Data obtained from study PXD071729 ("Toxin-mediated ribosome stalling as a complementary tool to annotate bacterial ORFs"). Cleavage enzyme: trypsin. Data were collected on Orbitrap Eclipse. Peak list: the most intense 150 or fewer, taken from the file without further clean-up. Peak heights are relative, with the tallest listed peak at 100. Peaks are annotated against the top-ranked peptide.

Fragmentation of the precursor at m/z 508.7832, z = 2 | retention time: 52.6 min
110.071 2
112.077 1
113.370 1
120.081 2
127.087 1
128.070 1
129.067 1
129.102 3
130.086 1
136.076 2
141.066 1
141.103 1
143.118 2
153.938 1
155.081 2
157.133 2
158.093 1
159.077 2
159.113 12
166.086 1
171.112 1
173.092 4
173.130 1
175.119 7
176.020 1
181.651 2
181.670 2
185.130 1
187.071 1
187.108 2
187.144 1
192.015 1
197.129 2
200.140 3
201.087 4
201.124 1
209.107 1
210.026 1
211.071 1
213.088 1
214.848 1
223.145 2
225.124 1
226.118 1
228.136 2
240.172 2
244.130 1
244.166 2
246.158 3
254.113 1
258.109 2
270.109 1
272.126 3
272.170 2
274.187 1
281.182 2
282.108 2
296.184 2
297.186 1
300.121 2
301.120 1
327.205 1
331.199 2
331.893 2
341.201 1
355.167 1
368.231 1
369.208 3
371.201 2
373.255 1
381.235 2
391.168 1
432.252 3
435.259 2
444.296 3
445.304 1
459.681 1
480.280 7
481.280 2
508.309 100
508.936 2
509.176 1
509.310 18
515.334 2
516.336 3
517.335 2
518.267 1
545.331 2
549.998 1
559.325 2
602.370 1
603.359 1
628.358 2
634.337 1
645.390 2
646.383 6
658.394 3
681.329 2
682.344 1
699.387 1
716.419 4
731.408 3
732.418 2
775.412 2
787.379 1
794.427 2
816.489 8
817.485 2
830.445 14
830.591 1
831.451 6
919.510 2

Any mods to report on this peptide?
Nope.

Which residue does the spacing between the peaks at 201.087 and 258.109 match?
Measured gap 57.022 versus residue mass 57.021: a match to glycine (G).

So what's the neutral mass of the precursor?
Applying (m/z − 1.00728) × 2 yields 1015.552 Da.

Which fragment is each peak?
244.17 y2 +PK
331.20 y3 +S
432.25 y4 +T
545.33 y5 +I
646.38 y6 +T
816.49 y8 +GL
201.09 b2 +AE
258.11 b3 +G
129.10 y1-H2O
130.09 y1-NH3
173.09 a2
817.49 y8 M+1

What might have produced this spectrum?
- AEGLTITSPK | 99%
Looks chimeric with: SVGDVDAVVR, charge 2, m/z 508.77; its peaks: y1 175.12, b2 187.11, b3 244.13, y2 274.19, y3 373.26, y4 444.30, y5 559.33, y6 658.39, y8 830.45